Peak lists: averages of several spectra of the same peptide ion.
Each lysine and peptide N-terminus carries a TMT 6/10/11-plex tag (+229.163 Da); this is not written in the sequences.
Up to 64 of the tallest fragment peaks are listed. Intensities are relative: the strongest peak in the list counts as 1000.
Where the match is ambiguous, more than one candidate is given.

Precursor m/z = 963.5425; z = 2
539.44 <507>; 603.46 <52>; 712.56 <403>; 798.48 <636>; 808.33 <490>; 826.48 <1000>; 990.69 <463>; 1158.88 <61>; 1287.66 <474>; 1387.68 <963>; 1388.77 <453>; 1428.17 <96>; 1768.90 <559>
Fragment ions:
* 539.44 = b3
* 798.48 = a5
* 808.33 = b5-H2O
* 826.48 = b5
* 1387.68 = y9
* 1388.77 = y9 isotope
Ranking:
  LPVTWYPESFTK - low, 60%

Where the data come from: The sample originates from Zea mays. Fragmentation was carried out by CID. MS2 resolution: low (0.5 m/z tolerance).